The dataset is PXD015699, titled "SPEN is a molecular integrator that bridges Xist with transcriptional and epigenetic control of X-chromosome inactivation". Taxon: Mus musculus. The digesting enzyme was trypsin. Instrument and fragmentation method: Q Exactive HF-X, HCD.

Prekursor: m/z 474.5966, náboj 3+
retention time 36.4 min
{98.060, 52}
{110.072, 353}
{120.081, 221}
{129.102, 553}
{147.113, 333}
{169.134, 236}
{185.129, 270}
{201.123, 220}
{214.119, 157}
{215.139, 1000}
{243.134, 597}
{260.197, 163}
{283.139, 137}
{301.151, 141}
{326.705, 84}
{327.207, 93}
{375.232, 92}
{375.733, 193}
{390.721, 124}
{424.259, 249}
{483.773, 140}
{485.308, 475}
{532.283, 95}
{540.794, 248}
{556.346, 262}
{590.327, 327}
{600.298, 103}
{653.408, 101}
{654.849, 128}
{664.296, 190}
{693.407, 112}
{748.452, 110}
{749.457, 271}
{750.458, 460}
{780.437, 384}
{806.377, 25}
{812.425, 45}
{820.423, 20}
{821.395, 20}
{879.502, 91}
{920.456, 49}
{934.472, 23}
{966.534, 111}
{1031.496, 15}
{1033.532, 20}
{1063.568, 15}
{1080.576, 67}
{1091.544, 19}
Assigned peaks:
  147.113 y1
  260.197 y2
  485.308 y4
  556.346 y5
  693.407 y6
  780.437 y7
  390.721 y7 2+
  879.502 y8
  966.534 y9
  483.773 y9 2+
  1080.576 y10
  540.794 y10 2+
  590.327 y11 2+
  654.849 y12 2+
  243.134 b2
  129.102 y1-H2O
  532.283 y10-NH3 2+
  920.456 b9-NH3
  215.139 a2
  214.119 int VN
  283.139 int VNS-H2O
  301.151 int VNS
  110.072 H immonium
Putative peptide: LEVNSVSHAPQLK (0.99)
Modifications: none; Precursor mass error: +0.4 ppm; Bonds covered: 11 of 12; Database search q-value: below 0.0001; Protein's organism: Mus musculus; Order not fixed by the main ion series: P10-Q11